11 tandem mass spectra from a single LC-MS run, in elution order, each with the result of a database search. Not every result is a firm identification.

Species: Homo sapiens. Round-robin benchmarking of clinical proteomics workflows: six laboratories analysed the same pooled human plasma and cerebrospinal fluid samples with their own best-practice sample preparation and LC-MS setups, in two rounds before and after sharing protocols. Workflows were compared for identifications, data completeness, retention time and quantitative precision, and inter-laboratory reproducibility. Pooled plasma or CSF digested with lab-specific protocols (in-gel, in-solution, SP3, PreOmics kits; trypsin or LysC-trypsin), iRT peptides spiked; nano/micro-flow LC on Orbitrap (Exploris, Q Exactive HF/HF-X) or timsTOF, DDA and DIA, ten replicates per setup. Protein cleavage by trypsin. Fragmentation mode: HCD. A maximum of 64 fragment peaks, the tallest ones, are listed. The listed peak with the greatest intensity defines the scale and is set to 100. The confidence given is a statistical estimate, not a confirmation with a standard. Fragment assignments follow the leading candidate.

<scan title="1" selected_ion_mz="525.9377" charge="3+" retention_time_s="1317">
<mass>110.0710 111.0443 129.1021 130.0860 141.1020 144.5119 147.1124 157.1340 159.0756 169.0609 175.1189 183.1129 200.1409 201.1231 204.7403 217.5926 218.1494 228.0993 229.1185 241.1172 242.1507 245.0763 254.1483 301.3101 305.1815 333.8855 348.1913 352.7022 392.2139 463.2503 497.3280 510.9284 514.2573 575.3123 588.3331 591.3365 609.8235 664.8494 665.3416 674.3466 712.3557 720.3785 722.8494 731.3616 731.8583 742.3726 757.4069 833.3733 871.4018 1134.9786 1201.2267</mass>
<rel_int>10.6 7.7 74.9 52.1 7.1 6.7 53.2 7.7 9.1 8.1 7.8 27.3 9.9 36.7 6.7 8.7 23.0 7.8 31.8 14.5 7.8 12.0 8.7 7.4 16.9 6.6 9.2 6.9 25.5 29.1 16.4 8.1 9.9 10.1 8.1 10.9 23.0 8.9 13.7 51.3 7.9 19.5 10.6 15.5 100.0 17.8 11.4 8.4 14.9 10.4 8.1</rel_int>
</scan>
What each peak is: 147.1124 (y1 +K); 218.1494 (y2 +A); 305.1815 (y3 +S); 392.2139 (y4 +S); 463.2503 (y5 +A); 609.8235 (y11(2+)); 674.3466 (y12(2+) +E); 731.8583 (y13(2+) +D); 229.1185 (b2 +LD); 742.3726 (b6); 129.1021 (y1-H2O); 130.0860 (y1-NH3); 200.1409 (y2-H2O); 665.3416 (y12-H2O(2+)); 722.8494 (y13-H2O(2+)); 201.1231 (a2); 159.0756 (int(AS)); 245.0763 (int(DE)); 514.2573 (int(DELR))
Proposed sequence: LDELRDEGK[Carbamidomethyl]ASSAK
Certainty: 70%
Neutral mass: 1574.791 Da

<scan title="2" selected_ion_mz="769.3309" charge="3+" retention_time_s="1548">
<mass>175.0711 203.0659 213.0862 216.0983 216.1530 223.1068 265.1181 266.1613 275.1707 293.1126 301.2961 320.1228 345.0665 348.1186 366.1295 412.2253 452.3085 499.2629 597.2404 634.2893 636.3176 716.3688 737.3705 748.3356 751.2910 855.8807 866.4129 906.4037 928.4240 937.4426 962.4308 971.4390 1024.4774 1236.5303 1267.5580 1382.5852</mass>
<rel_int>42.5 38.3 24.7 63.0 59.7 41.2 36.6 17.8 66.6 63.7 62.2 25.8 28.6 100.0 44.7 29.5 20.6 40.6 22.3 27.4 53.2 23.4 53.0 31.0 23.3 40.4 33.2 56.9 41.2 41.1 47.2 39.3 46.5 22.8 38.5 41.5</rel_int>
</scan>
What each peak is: 275.1707 (y2 +KQ); 412.2253 (y3 +H); 499.2629 (y4 +S); 636.3176 (y5 +H); 737.3705 (y6 +T); 866.4129 (y7 +E); 937.4426 (y8 +A); 1024.4774 (y9 +S); 1267.5580 (y11 +DQ); 634.2893 (y11(2+)); 1382.5852 (y12 +D); 748.3356 (y13(2+) +L); 855.8807 (y15(2+) +SQ); 906.4037 (y16(2+) +T); 203.0659 (b2 +DS); 366.1295 (b3 +Y); 962.4308 (y17-NH3(2+)); 348.1186 (b3-H2O); 175.0711 (a2); 216.0983 (int(SQ)); 265.1181 (int(YE-CO)); 266.1613 (int(HK)); 293.1126 (int(YE))
Proposed sequence: DSYETSQLDDQSAETHSHKQ
Certainty: 99%
Calculated monoisotopic mass: 2304.9731 Da
Share of listed intensity explained: 71%
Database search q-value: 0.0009
Protein match: Osteopontin (SPP1, P10451)
Neutral mass: 2304.971 Da

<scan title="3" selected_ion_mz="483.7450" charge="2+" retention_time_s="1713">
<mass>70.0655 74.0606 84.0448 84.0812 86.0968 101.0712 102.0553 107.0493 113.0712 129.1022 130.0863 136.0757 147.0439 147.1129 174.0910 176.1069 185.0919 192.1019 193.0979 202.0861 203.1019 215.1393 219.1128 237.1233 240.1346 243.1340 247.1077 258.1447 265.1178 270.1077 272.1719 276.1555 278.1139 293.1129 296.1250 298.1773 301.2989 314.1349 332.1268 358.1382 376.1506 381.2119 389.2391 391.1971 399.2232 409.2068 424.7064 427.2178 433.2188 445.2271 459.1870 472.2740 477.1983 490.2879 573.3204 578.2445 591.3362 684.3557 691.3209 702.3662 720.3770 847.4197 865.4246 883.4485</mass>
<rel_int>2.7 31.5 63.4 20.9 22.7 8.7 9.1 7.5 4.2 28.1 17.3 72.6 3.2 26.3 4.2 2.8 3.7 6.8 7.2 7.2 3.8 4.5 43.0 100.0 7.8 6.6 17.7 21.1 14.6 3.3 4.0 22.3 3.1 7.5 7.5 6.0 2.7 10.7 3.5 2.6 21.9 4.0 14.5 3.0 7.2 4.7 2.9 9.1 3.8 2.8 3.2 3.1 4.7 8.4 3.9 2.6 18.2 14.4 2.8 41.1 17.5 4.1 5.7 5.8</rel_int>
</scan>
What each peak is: 147.1129 (y1 +K); 276.1555 (y2 +E); 389.2391 (y3 +L); 490.2879 (y4 +T); 591.3362 (y5 +T); 702.3662 (y6 +E[Dehydrated]); 865.4246 (y7 +Y); 433.2188 (y7(2+)); 265.1178 (b2 +TY); 376.1506 (b3 +E[Dehydrated]); 477.1983 (b4 +T); 578.2445 (b5 +T); 129.1022 (y1-H2O); 130.0863 (y1-NH3); 258.1447 (y2-H2O); 472.2740 (y4-H2O); 573.3204 (y5-H2O); 684.3557 (y6-H2O); 847.4197 (y7-H2O); 424.7064 (y7-NH3(2+)); 247.1077 (b2-H2O); 358.1382 (b3-H2O); 459.1870 (b4-H2O); 74.0606 (a1); 237.1233 (a2); 185.0919 (int(TT-H2O)); 203.1019 (int(TT)); 215.1393 (int(TL)); 243.1340 (int(LE)); 296.1250 (int(E[Dehydrated]TT-H2O)); 314.1349 (int(E[Dehydrated]TT)); 427.2178 (int(E[Dehydrated]TTL)); 445.2271 (int(TTLE)); 84.0448 (E-H2O immonium); 84.0812 (K-NH3 immonium); 86.0968 (L/I immonium); 102.0553 (E immonium); 136.0757 (Y immonium)
Proposed sequence: TYE[Dehydrated]TTLEK
Certainty: 90%
Calculated monoisotopic mass: 965.4706 Da
Share of listed intensity explained: 79%
Protein match: Albumin (ALB, P02768)
Neutral mass: 965.475 Da

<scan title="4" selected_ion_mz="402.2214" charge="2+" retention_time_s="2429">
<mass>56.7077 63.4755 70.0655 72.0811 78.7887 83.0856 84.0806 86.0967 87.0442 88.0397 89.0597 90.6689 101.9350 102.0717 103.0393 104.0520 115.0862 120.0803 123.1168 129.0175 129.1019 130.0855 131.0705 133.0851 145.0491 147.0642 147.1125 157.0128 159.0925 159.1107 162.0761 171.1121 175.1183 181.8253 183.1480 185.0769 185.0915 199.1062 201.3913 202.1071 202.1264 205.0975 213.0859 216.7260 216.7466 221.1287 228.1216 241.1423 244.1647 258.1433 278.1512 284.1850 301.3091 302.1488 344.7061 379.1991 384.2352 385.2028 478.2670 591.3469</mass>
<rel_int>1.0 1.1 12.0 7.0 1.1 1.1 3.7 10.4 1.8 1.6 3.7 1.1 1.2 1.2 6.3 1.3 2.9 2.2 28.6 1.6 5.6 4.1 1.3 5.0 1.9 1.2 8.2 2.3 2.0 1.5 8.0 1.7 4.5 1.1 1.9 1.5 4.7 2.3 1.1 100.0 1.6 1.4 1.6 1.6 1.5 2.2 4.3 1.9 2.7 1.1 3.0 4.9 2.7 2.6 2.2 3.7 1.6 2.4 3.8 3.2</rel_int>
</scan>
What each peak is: 147.1125 (y1 +K); 278.1512 (y2 +M); 379.1991 (y3 +T); 478.2670 (y4 +V); 591.3469 (y5 +L); 344.7061 (y6(2+) +P); 213.0859 (b2 +DP); 129.1019 (y1-H2O); 130.0855 (y1-NH3); 88.0397 (a1); 185.0915 (a2); 70.0655 (P immonium); 72.0811 (V immonium); 84.0806 (K-NH3 immonium); 86.0967 (L/I immonium); 104.0520 (M immonium)
Proposed sequence: DPLVTMK
Certainty: 95%
Calculated monoisotopic mass: 802.4259 Da
Share of listed intensity explained: 25%
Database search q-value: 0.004
Protein match: Neuronal cell adhesion molecule (NRCAM, Q92823)
Neutral mass: 802.428 Da

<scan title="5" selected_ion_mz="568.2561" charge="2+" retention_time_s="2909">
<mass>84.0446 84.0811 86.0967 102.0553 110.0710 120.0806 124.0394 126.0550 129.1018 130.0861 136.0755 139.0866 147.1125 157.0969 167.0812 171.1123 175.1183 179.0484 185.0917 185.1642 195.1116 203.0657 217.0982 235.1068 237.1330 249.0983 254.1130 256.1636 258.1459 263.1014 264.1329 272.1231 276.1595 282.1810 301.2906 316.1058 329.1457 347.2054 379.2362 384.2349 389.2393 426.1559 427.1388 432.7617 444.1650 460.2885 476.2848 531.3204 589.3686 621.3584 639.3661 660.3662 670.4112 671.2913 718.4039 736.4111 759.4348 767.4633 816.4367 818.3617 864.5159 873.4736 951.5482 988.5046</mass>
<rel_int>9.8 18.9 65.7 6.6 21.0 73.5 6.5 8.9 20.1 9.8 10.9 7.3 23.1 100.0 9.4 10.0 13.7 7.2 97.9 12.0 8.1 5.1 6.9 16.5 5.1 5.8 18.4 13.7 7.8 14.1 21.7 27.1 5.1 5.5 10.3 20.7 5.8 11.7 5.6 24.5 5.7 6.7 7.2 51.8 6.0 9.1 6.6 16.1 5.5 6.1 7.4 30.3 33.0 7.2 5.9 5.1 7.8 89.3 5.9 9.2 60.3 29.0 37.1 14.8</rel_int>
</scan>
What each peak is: 179.0484 (y1 +C[Carbamidomethyl]); 316.1058 (y2 +H); 444.1650 (y3 +Q); 671.2913 (y5 +NI); 818.3617 (y6 +F); 171.1123 (b2 +LG); 426.1559 (y3-H2O); 427.1388 (y3-NH3); 84.0446 (Q-NH3 immonium); 86.0967 (L/I immonium); 110.0710 (H immonium); 120.0806 (F immonium)
Proposed sequence: LGM[Oxidation]FNIQHC[Carbamidomethyl]
Certainty: 85%
Calculated monoisotopic mass: 1134.4950 Da
Share of listed intensity explained: 20%
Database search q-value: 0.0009
Protein match: Alpha-1-antitrypsin (SERPINA1, P01009)
Neutral mass: 1134.498 Da

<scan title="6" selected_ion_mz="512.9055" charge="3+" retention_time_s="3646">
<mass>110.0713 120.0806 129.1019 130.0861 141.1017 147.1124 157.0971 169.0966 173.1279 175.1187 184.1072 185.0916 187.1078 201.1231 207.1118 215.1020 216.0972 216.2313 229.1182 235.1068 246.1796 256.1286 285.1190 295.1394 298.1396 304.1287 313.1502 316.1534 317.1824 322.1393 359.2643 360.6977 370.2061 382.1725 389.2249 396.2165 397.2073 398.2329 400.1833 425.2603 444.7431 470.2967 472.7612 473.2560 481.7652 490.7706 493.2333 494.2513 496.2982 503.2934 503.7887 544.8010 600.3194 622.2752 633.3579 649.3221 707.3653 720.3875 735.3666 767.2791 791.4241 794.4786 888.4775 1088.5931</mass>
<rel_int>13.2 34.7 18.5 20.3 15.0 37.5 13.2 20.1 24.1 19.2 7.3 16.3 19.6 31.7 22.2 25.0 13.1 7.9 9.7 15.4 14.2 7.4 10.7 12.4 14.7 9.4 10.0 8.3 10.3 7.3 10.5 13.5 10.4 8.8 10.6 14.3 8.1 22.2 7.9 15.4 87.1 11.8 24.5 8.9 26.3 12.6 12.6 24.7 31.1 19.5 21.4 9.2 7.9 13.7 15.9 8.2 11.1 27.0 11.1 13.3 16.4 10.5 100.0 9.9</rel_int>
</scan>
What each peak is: 316.1534 (y5(2+)); 216.0972 (b3 +TGG)
Proposed sequence: TGGTNISSTSEPKEE
Certainty: 40%
Also possible: NRSPTKDMDSEEK (confidence 10%)
Different peptides fit this precursor.
Neutral mass: 1535.695 Da

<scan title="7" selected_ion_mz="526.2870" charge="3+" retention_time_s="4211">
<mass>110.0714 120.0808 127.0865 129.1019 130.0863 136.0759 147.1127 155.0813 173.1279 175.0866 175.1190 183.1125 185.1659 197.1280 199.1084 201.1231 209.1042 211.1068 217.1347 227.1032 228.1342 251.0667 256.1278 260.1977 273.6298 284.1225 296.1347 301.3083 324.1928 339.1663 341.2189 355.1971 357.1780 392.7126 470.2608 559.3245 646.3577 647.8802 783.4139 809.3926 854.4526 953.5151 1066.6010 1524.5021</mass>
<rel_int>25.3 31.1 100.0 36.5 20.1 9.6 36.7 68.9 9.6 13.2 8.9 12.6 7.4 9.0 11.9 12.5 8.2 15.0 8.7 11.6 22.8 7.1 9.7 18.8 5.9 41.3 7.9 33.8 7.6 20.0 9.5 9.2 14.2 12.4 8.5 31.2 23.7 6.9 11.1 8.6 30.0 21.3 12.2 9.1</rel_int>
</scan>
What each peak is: 147.1127 (y1 +K); 260.1977 (y2 +L); 559.3245 (y4 +PW[Oxidation]); 646.3577 (y5 +S); 783.4139 (y6 +H); 854.4526 (y7 +A); 953.5151 (y8 +V); 1066.6010 (y9 +L); 155.0813 (b2 +GP); 284.1225 (b3 +E); 129.1019 (y1-H2O); 130.0863 (y1-NH3); 127.0865 (a2); 256.1278 (a3); 199.1084 (int(PE-CO)); 209.1042 (int(AH)); 227.1032 (int(PE)); 228.1342 (int(VQ)); 296.1347 (int(AHS)); 339.1663 (int(EVQ-H2O)); 341.2189 (int(VQL)); 357.1780 (int(EVQ)); 470.2608 (int(EVQL)); 110.0714 (H immonium)
Proposed sequence: GPEVQLVAHSPW[Oxidation]LK
Certainty: 65%
Also possible: GPEVQLVAHSP[Oxidation]WLK (confidence 10%)
The doubt is over which residue is modified.
Neutral mass: 1575.839 Da

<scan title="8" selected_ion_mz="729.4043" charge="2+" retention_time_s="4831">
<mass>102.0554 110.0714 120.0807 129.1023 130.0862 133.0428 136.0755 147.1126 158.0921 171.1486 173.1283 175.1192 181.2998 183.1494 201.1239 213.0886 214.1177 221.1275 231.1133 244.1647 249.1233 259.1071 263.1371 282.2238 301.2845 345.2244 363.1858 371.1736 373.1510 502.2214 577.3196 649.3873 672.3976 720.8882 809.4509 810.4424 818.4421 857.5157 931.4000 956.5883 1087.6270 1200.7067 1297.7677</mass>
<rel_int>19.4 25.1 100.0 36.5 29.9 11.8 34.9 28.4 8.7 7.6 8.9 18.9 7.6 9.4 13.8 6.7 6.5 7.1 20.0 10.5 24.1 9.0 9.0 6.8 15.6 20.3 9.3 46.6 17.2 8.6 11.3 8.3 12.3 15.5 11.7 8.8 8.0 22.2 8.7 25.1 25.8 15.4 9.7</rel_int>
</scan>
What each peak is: 175.1192 (y1 +R); 345.2244 (y3 +AV); 672.3976 (y6 +VLD); 857.5157 (y7 +K[Carbamidomethyl]); 956.5883 (y8 +V); 1087.6270 (y9 +M); 1200.7067 (y10 +L); 1297.7677 (y11 +P); 649.3873 (y11(2+)); 371.1736 (b3 +C[Carbamidomethyl]PL); 502.2214 (b4 +M); 158.0921 (y1-NH3); 133.0428 (a1); 720.8882 (p-NH3(2+))
Proposed sequence: C[Carbamidomethyl]PLMVK[Carbamidomethyl]VLDAVR
Certainty: 75%
Neutral mass: 1456.794 Da

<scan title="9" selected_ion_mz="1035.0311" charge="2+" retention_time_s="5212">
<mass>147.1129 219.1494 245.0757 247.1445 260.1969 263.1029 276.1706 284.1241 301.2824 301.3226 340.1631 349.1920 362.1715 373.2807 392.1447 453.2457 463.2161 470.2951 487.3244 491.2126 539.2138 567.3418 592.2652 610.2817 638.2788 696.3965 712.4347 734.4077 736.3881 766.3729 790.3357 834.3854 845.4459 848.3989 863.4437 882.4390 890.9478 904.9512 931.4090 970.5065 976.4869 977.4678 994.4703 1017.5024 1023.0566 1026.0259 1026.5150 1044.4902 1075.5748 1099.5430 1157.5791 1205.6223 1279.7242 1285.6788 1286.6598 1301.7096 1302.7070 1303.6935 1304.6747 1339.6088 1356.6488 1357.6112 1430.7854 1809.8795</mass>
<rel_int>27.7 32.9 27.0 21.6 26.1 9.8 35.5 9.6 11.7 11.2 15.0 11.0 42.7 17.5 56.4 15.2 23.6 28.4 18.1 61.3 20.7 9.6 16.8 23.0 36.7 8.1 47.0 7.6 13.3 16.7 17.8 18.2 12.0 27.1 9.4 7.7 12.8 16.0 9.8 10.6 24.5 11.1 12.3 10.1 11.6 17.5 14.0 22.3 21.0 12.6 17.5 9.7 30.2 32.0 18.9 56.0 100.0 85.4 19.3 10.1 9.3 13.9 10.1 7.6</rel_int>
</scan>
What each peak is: 147.1129 (y1 +K); 260.1969 (y2 +I); 373.2807 (y3 +L); 487.3244 (y4 +N); 712.4347 (y6 +PQ); 994.4703 (y8 +E[Cation:Al]E); 1303.6935 (y11 +PLV); 247.1445 (b2 +VF); 362.1715 (b3 +D); 491.2126 (b4 +E); 638.2788 (b5 +F); 766.3729 (b6 +K); 863.4437 (b7 +P); 1075.5748 (b9 +LV); 1357.6112 (b11 +E[Cation:Al]E); 1809.8795 (b15); 470.2951 (y4-NH3); 976.4869 (y8-H2O); 977.4678 (y8-NH3); 1285.6788 (y11-H2O); 1286.6598 (y11-NH3); 845.4459 (y14-H2O(2+)); 1339.6088 (b11-H2O); 219.1494 (a2); 463.2161 (a4); 1026.0259 (p-H2O(2+)); 1026.5150 (p-NH3(2+)); 245.0757 (int(DE)); 263.1029 (int(FD)); 276.1706 (int(FK)); 340.1631 (int(PQN)); 392.1447 (int(FDE)); 453.2457 (int(PQNL)); 539.2138 (int(FDEF))
Proposed sequence: VFDEFKPLVEEPQNLIK and an aluminium ion in place of three protons (+23.958 Da), position not fixed by the fragments
Certainty: 90%
Protein match: Albumin (ALB, P02768)
Neutral mass: 2068.048 Da

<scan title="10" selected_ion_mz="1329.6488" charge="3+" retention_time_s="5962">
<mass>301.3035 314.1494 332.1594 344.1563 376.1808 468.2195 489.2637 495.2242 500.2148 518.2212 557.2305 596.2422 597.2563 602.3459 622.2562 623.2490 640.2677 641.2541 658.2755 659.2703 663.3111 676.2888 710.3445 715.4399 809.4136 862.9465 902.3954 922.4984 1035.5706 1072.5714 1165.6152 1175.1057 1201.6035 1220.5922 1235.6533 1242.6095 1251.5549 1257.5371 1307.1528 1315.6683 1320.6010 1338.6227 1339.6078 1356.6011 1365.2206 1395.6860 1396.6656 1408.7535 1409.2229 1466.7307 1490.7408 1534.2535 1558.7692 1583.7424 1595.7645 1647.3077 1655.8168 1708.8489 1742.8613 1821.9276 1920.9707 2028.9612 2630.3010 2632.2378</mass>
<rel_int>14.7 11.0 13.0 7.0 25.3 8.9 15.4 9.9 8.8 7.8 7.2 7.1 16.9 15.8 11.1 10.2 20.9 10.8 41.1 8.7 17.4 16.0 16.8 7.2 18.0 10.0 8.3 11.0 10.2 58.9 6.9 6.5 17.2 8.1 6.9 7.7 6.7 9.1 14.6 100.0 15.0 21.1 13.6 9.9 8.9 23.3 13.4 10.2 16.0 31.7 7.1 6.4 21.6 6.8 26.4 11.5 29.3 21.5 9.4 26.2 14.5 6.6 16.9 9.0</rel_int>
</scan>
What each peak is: 376.1808 (y3 +NDK); 489.2637 (y4 +I); 602.3459 (y5 +L); 715.4399 (y6 +L); 1072.5714 (y9 +PME); 1201.6035 (y10 +E); 1395.6860 (y12 +GH); 1466.7307 (y13 +A); 1595.7645 (y14 +E); 1708.8489 (y15 +L); 1821.9276 (y16 +L); 2630.3010 (y24); 1315.6683 (y24(2+)); 1365.2206 (y25(2+) +V); 1655.8168 (y30(2+)); 518.2212 (b6); 676.2888 (b8 +GT); 1257.5371 (b13); 1356.6011 (b14 +V); 1165.6152 (y21-H2O(2+)); 1307.1528 (y24-NH3(2+)); 1647.3077 (y30-NH3(2+)); 500.2148 (b6-H2O); 557.2305 (b7-H2O); 658.2755 (b8-H2O); 659.2703 (b8-NH3); 902.3954 (b10-H2O); 314.1494 (int(PFS-H2O)); 332.1594 (int(PFS)); 344.1563 (int(GTGQ)); 468.2195 (int(PGQAN)); 495.2242 (int(PFSY)); 597.2563 (int(PGQANE))
Proposed sequence: SSGTGQGTPFSYSVPGQANEIVLLEAGHEPMELLINDK picked at isotope +1
Certainty: 60%
Also possible: SSGTGQGTPFSYSVPGQAN[Deamidated]EIVLLEAGHEPMELLINDK (confidence 15%)
Deamidation and a 13C precursor both add about 1 Da.
Neutral mass: 3985.925 Da (M+1 peak)

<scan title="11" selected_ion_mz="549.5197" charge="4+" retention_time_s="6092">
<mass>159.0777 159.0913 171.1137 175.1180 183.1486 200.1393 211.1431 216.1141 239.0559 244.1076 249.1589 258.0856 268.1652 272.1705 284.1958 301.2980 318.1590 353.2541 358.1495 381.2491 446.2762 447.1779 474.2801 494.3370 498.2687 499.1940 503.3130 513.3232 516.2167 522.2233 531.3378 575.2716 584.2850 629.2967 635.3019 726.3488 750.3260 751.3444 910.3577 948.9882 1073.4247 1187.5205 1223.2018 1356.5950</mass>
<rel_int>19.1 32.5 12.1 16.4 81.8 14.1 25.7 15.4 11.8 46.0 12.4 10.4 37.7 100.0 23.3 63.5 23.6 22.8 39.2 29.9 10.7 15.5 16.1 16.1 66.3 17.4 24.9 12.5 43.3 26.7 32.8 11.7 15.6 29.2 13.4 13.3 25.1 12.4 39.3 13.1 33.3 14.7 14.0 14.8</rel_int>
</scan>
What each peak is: 175.1180 (y1 +R); 272.1705 (y2 +P); 522.2233 (y4 +PE[Cation:Al]); 635.3019 (y5 +L); 318.1590 (y5(2+)); 750.3260 (y6 +D); 910.3577 (y7 +C[Carbamidomethyl]); 1073.4247 (y8 +Y); 1356.5950 (y11 +GLL); 159.0777 (b2 +SA); 516.2167 (b5 +GWN); 629.2967 (b6 +I); 726.3488 (b7 +P); 447.1779 (y7-NH3(2+)); 499.1940 (b5-NH3); 268.1652 (int(PIG)); 284.1958 (int(IGL)); 358.1495 (int(GWN)); 381.2491 (int(IPIG)); 159.0913 (W immonium)
Proposed sequence: SAGWNIPIGLLYC[Carbamidomethyl]DLPEPR + an aluminium ion in place of three protons (+23.958 Da) (site open)
Certainty: 90%
Protein match: Serotransferrin (TF, P02787)
Neutral mass: 2194.050 Da